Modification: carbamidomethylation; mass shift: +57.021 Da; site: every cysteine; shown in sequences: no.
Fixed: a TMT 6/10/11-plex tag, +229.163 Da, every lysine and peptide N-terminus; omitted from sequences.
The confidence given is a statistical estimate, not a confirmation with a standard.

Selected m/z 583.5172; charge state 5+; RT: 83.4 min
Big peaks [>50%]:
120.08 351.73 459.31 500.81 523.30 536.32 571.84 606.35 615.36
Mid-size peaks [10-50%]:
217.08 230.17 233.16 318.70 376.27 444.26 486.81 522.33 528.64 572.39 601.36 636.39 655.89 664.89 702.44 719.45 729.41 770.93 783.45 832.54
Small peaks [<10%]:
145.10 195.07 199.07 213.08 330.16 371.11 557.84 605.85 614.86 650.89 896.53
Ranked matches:
1. KN(deam)GQLAASVETAGDSELFLM(ox)K [99%]
Modifications: deamidation on N2 and oxidation on M20 | Elemental formula: C119[13C]12H216N27[15N]3O41S | Backbone bonds with an ion: 13 of 20 | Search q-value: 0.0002 | Stretches of unproven order: K1-N2, G3-Q4, T11-E16
Labelled peaks:
615.36  b8 2+
606.35  b8-H2O 2+
571.84  b7 2+
536.32  b6 2+
120.08  Imm-F
523.30  y2
500.81  b5 2+
459.31  y2-CH4SO
351.73  b2 2+
572.39  y3-CH4SO
636.39  y3
376.27  y1
729.41  b10 2+
444.26  b4 2+
719.45  y4-CH4SO
664.89  b9 2+
783.45  y4
655.89  b9-H2O 2+
770.93  b11-H2O 2+
702.44  b2
230.17  whole tag
832.54  y5-CH4SO
217.08  internal-SE
318.70  y3 2+
896.53  y5
199.07  internal-SE-H2O
330.16  internal-VET

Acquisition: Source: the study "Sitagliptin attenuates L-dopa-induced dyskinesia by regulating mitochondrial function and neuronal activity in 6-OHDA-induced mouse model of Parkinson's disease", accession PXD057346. The sample derives from Mus musculus. Proteolysis: trypsin. Fragmentation by HCD; spectra measured on Orbitrap Exploris 240.